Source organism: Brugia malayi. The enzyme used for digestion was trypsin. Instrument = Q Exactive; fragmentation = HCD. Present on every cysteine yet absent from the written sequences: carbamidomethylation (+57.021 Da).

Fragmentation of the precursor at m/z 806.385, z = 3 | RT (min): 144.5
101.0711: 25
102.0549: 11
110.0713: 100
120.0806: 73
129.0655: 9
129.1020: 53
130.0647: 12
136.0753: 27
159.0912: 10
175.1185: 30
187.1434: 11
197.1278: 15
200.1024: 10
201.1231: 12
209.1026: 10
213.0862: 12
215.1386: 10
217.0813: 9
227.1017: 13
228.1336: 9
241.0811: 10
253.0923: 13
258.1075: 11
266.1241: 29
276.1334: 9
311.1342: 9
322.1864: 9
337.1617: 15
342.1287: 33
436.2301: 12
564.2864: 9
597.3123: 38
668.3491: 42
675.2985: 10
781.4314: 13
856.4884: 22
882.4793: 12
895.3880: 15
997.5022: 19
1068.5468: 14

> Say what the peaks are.
y1+ +R: 175.1185
y2+ +F: 322.1864
y5+ +GFA: 597.3123
y6+ +A: 668.3491
y7+ +L: 781.4314
y8+ +T: 882.4793
y9+ +D: 997.5022
y10+ +A: 1068.5468
b2+ +AG: 129.0655
b3+ +H: 266.1241
b4+ +A: 337.1617
b5+ +V: 436.2301
b6+ +Q: 564.2864
b9+ +EDS: 895.3880
b13++: 675.2985
a2+: 101.0711
TL-CO internal: 187.1434
TL-H2O internal: 197.1278
HA internal: 209.1026
TL internal: 215.1386
DT internal: 217.0813
PE internal: 227.1017
VQ internal: 228.1336
QE internal: 258.1075
AGF internal: 276.1334
PED internal: 342.1287
imm. E: 102.0549
imm. H: 110.0713
imm. F: 120.0806

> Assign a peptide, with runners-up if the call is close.
AGHAVQEDSPEDLADTLAGFAFR 99%

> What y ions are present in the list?
y1, y2, y5, y6, y7, y8, y9 and y10.

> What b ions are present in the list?
b2, b3, b4, b5, b6, b9 and b13.

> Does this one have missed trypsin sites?
Count: 0.

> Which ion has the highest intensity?
The peak at m/z 110.0713 is the ion imm. H, which here means the immonium ion of histidine.